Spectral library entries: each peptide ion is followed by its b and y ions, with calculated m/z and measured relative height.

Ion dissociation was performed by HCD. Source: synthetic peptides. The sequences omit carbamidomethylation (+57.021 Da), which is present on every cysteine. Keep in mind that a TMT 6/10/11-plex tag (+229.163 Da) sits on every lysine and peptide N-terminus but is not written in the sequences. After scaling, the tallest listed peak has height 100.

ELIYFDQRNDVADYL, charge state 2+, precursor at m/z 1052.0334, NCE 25
295.165	2	y2
359.213	9	b1
472.297	8	b2
585.381	15	b3
647.853	2	b8(2+)
704.875	2	b9(2+)
748.444	6	b4
762.388	22	b10(2+)
811.922	11	b11(2+)
847.441	10	b12(2+)
895.513	4	b5
904.954	100	b13(2+)
986.486	20	b14(2+)
1010.540	47	b6
1093.527	39	y9
1208.554	3	y10
1355.623	3	y11
1518.686	5	y12
1523.769	1	b10
1631.770	2	y13
1744.854	1	y14

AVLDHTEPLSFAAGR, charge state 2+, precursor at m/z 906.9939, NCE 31
175.119	12	y1
232.140	4	y2
301.207	39	b1
303.178	5	y3
374.215	6	y4
400.276	46	b2
498.272	7	b7(2+)
513.360	22	b3
521.283	4	y5
546.798	3	b8(2+)
593.304	3	y11(2+)
603.340	5	b9(2+)
608.315	6	y6
628.387	100	b4
646.856	5	b10(2+)
707.360	1	y13(2+)
720.390	3	b11(2+)
721.399	1	y7
755.909	9	b12(2+)
756.894	5	y14(2+)
765.446	16	b5
791.427	4	b13(2+)
818.452	44	y8
819.938	2	b14(2+)
866.493	8	b6
947.495	11	y9
995.536	20	b7
1048.542	14	y10
1185.601	49	y11
1205.673	1	b9
1300.628	9	y12
1413.712	7	y13
1512.781	4	y14

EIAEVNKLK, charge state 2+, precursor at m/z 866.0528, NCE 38
359.213	100	b1
376.276	72	y1
472.297	54	b2
480.834	3	y4(2+)
489.360	26	y2
530.368	13	y5(2+)
543.334	33	b3
594.889	8	y6(2+)
621.877	19	b7(2+)
630.408	8	y7(2+)
672.377	48	b4
678.419	14	b8(2+)
686.950	23	y8(2+)
771.445	28	b5
846.618	15	y3
885.488	16	b6
960.661	31	y4
1059.729	20	y5
1188.772	17	y6
1242.746	19	b7
1259.809	29	y7
1355.830	13	b8
1372.893	15	y8

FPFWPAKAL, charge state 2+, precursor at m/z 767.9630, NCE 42
364.747	3	y5(2+)
377.239	100	b1
474.291	15	b2
560.397	20	y3
621.360	28	b3
631.434	11	y4
666.897	3	b7(2+)
728.487	89	y5
807.439	11	b4
914.566	13	y6
975.529	2	b6
1061.635	3	y7
1158.687	10	y8

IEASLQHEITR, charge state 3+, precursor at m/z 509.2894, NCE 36
175.119	30	y1
276.167	12	y2
328.180	39	y5(2+)
343.254	14	b1
389.251	39	y3
472.297	36	b2
492.267	3	y8(2+)
504.787	3	b7(2+)
518.293	59	y4
543.334	40	b3
569.309	10	b8(2+)
630.366	100	b4
655.352	74	y5
743.450	37	b5
783.411	25	y6
871.509	25	b6

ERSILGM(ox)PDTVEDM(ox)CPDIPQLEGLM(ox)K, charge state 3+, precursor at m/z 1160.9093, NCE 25
359.213	3	b1
376.276	9	y1
516.789	6	b7(2+)
523.311	9	y2
580.831	57	y8(2+)
622.829	37	b9(2+)
637.373	6	y9(2+)
673.353	3	b10(2+)
693.417	23	y4
715.430	6	b4
722.887	6	b11(2+)
743.413	14	y11(2+)
787.408	11	b12(2+)
822.459	14	y5
823.428	9	y12(2+)
828.514	9	b5
844.922	57	b13(2+)
918.439	6	b14(2+)
935.543	9	y6
998.455	31	b15(2+)
1032.571	17	b7
1063.602	6	y7
1104.495	80	b17(2+)
1160.655	100	y8
1225.078	9	y19(2+)
1244.651	6	b9
1273.739	31	y9
1330.134	6	b21(2+)
1394.656	9	b22(2+)
1444.767	6	b11
1485.818	17	y11
1792.885	6	y13

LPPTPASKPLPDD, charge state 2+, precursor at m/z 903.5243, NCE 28
343.254	53	b1
346.124	4	y3
440.307	3	b2
556.261	3	y5
584.824	1	y9(2+)
625.897	9	b8(2+)
638.407	4	b4
683.874	1	y11(2+)
730.966	19	b10(2+)
732.401	100	y12(2+)
837.006	16	b12(2+)
913.519	1	y6
1000.551	1	y7
1168.641	5	y9
1250.787	2	b8
1366.742	3	y11
1463.794	22	y12

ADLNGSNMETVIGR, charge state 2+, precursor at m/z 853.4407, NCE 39
175.119	33	y1
232.140	15	y2
301.207	26	b1
345.224	12	y3
416.234	100	b2
444.293	9	y4
529.318	16	b3
545.341	24	y5
643.361	17	b4
674.383	4	y6
700.383	9	b5
787.415	9	b6
805.424	4	y7
901.458	22	b7
919.467	4	y8
1006.499	3	y9
1032.498	7	b8
1063.520	9	y10
1161.541	10	b9
1177.563	8	y11
1262.588	5	b10
1290.647	20	y12
1361.657	3	b11
1405.674	6	y13

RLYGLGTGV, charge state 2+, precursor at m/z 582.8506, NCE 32
118.086	15	y1
175.108	63	y2
276.155	22	y3
333.177	10	y4
360.224	11	b4(2+)
386.271	16	b1
416.766	20	b5(2+)
445.276	34	b6(2+)
495.800	74	b7(2+)
499.355	5	b2
503.282	5	y6
524.311	100	b8(2+)
662.419	8	b3
666.346	4	y7
719.440	9	b4
832.524	20	b5
889.546	23	b6
990.593	16	b7
1047.615	11	b8

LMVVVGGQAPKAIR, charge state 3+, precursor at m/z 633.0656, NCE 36
175.119	100	y1
343.254	67	b1
407.279	17	y5(2+)
474.295	50	b2
563.848	33	y9(2+)
573.363	83	b3
613.383	33	y10(2+)
662.917	50	y11(2+)
672.432	83	b4
712.451	33	y12(2+)
771.500	33	b5
777.971	67	y13(2+)
805.497	33	b12(2+)
813.551	33	y5
828.521	17	b6
862.039	33	b13(2+)
885.543	17	b7
1069.668	17	y8
1126.689	67	y9
1225.758	50	y10
1324.826	17	y11